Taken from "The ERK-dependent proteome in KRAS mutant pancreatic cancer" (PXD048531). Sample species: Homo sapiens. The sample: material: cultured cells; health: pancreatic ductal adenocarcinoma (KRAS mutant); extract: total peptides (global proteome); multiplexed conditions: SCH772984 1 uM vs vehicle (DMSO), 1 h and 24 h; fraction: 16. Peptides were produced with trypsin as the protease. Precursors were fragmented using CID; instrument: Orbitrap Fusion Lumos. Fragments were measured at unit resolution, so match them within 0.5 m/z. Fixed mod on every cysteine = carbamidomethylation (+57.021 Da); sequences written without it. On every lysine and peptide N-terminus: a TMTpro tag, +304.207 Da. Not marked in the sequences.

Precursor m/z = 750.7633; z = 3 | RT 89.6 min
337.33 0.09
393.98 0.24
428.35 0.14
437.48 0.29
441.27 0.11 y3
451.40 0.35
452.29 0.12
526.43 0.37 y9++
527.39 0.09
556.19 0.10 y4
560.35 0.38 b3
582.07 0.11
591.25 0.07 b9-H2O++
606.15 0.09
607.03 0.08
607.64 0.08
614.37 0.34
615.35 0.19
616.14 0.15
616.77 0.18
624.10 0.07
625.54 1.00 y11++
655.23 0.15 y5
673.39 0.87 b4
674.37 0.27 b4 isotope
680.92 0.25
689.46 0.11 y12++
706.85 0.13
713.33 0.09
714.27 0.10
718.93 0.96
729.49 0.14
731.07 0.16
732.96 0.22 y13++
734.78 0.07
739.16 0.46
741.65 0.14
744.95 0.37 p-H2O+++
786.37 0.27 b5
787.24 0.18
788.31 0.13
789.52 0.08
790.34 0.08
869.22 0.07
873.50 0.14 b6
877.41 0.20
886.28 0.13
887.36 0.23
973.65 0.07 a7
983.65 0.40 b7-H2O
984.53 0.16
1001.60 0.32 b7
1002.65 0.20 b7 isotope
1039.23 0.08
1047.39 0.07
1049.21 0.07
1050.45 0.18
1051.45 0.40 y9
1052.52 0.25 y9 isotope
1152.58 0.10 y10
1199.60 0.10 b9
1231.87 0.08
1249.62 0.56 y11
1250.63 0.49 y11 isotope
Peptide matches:
1) ALAILSQPTPSLVVDHER (secure)
Calculated mass: 2249.2704 Da
Precursor error: -1.0 ppm
Explained intensity: 52%
Bonds covered: 10 of 17
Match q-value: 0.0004
Observed mass: 2249.268 Da
Stretches of unproven order: A1-A3, P10-V13, H16-R18